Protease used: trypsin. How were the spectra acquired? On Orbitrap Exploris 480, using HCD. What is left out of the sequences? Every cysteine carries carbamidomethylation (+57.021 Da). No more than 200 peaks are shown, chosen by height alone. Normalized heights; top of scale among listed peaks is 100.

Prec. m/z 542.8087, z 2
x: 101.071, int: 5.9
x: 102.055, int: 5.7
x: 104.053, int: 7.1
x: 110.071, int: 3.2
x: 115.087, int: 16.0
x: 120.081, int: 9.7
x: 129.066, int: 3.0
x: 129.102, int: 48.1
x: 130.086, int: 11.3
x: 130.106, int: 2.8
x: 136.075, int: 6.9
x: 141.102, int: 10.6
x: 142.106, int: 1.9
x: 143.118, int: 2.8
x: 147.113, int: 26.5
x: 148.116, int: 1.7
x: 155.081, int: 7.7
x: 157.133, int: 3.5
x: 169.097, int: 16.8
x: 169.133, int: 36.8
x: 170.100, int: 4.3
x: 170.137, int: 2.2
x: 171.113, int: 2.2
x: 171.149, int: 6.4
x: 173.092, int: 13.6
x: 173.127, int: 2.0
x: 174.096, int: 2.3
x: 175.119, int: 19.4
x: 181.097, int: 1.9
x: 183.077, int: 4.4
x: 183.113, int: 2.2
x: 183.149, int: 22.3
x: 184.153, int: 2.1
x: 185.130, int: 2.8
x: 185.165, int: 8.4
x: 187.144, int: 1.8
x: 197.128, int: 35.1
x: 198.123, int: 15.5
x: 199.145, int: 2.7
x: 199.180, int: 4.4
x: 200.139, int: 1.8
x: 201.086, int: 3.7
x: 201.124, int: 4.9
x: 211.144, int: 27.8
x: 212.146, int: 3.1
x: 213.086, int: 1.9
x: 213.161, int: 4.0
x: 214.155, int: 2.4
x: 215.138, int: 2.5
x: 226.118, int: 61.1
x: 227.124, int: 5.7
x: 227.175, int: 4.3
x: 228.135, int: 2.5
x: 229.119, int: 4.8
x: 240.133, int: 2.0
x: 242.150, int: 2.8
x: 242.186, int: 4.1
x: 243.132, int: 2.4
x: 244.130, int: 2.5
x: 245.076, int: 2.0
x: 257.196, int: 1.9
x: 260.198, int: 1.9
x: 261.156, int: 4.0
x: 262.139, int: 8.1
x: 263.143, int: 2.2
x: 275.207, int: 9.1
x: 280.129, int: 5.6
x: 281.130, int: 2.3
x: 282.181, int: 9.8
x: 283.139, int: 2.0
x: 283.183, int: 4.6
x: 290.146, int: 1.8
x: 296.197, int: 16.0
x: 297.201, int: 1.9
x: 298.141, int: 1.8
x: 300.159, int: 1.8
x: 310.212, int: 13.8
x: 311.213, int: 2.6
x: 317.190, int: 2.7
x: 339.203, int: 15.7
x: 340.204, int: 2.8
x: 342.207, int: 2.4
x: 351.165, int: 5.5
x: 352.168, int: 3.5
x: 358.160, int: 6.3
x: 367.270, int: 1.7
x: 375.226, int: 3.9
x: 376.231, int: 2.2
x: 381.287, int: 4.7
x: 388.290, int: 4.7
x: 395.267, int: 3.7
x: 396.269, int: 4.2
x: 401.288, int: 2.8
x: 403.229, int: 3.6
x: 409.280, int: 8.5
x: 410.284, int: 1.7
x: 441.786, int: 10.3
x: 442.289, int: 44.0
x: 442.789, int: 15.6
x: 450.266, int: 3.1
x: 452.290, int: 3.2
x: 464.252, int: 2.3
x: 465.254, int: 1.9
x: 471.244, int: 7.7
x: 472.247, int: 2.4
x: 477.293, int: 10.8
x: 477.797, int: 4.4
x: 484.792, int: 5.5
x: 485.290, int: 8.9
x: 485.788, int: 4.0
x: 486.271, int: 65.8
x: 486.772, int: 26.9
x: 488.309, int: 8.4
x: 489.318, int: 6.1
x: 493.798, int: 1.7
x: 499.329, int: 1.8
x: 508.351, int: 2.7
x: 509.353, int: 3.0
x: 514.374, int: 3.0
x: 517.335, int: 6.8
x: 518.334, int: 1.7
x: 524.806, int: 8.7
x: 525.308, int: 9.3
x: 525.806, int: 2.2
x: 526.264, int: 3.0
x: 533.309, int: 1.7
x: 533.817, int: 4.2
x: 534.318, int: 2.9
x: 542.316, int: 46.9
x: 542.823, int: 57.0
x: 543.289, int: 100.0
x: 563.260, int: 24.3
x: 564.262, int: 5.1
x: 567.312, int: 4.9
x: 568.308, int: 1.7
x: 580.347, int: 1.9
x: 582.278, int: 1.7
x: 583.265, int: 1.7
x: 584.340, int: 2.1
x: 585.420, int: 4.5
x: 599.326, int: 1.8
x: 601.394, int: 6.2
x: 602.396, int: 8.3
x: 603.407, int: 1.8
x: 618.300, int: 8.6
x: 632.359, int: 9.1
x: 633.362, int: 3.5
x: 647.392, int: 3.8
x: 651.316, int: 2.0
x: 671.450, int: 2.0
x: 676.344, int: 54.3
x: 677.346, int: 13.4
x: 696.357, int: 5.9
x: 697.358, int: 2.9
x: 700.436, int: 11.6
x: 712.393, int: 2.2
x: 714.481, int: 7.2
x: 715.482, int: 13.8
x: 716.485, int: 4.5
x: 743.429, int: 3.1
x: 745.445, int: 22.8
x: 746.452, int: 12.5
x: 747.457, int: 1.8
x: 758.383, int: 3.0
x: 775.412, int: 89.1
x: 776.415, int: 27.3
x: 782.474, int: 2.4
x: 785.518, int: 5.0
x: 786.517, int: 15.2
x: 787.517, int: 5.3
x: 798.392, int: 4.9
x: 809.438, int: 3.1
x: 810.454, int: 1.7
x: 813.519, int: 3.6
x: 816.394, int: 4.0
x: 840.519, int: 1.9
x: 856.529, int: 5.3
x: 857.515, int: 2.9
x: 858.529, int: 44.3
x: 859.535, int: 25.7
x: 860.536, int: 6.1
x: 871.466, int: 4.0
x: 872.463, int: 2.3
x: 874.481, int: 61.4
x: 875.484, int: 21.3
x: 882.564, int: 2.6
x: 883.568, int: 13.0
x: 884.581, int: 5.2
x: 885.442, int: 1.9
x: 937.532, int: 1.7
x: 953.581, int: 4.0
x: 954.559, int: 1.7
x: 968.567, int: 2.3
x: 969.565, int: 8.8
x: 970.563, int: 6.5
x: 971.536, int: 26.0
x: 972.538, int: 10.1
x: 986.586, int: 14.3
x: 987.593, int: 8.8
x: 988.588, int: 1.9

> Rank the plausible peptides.
LPVVLCLDR
Confidence: strong, 90%
Also possible: none

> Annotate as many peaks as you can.
y1 (175.119), a2 (183.149), a2 M+1 (184.153), b2 (211.144), b2 M+1 (212.146), y2 (290.146), internal-PVV (296.197), internal-PVV M+1 (297.201), b3 (310.212), b3 M+1 (311.213), a4 (381.287), y3 (403.229), b4 (409.280), b4 M+1 (410.284), y8++ (486.271), y8++ M+1 (486.772), y4 (563.260), y4 M+1 (564.262), y5 (676.344), y5 M+1 (677.346), y6-NH3 (758.383), y6 (775.412), y6 M+1 (776.415), y7 (874.481), y7 M+1 (875.484), y8 (971.536), y8 M+1 (972.538)
Another precursor seems to contribute: FRGQEPTIDALLIR, charge 3, m/z 543.64; its peaks: y3 (401.288), y4 (514.374), b5 (618.300), y6 (700.436), y7 (813.519), b7 (816.394)